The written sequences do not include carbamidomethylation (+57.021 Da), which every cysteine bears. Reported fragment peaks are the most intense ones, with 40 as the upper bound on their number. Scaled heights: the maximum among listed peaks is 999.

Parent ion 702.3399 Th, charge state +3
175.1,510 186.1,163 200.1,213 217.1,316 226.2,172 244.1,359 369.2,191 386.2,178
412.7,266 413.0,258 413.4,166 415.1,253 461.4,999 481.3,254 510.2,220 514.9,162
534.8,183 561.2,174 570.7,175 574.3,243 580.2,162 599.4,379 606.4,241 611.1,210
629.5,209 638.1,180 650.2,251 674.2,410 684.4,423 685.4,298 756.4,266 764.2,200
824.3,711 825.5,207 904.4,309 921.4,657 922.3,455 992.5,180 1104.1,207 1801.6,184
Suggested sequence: TDFGKTGYDGAAPPKGETHR (strong)
Formula: C91H137N27O31; Mass error: +0.2 ppm; Matched intensity: 47%; Cleavages seen: 8 of 19; From protein: UPF0098 protein YbhB (ybhB, P12994); Residues: 96-115; Taxon: Escherichia coli; Neutral mass: 2103.998 Da; Residues whose order the peaks leave open: T1-D2, F3-T6, G7-D9, G10-A11, P14-K15, G16-H19
Fragment assignments:
ion	m/z
y(8)(2+)	461.4
y(7)	824.3
y(8)	921.4
y(1)	175.1
y(8) iso1	922.3
y(5)	599.4
b(2)	217.1
y(8)-NH3	904.4
y(12)(3+) or y(7)(2+)	412.7
b(6)	650.2
y(7) iso1	825.5
y(9)	992.5
y(11)(2+)	561.2

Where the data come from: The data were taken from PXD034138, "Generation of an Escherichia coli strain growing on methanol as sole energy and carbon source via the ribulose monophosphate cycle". Material from Escherichia coli was analysed. Recorded for this sample: material: cells. The proteins were cleaved with trypsin. Data acquired on Orbitrap Fusion Lumos. Expect fragment mass errors of up to 0.5 m/z.